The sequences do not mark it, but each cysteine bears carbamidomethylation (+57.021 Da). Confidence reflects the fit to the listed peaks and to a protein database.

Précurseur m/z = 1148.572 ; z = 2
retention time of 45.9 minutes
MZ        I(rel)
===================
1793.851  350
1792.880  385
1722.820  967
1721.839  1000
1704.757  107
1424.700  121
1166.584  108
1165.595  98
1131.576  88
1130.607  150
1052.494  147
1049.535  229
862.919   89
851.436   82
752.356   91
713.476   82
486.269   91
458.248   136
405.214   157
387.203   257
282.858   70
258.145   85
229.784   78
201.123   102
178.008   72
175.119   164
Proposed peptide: FGVTVAPAECVLSNVSEVFDR
Est. probability: 90%
PTMs: only the fixed ones; Elemental formula: C101H158N26O33S; Calculated mass: 2295.1205 Da; Intensity explained: 54%; Bond coverage: 9 of 20; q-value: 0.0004; Residues the ladder does not order: F1-T4, P7-E9, C10-V11, S13-N14, S16-D20
Fragment matches: {"y15": 1721.84, "y16": 1792.88, "b4-H2O": 387.20, "y1": 175.12, "b4": 405.21, "y9": 1052.49, "y12": 1424.70, "y15-NH3": 1704.76, "y10": 1165.60, "b5-H2O": 486.27, "y6": 752.36, "b11": 1131.58, "internal GVT": 258.15, "y7": 851.44}

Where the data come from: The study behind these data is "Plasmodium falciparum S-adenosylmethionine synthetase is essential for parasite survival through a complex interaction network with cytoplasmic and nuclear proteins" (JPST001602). Experimental condition: organism: Plasmodium falciparum; strain: NF54; extract: streptavidin pull-down of biotinylated proteins; method: nanoLC-MS/MS Orbitrap Exploris 480 DDA positive mode. Protease for the digest: trypsin. Which fragmentation method? HCD.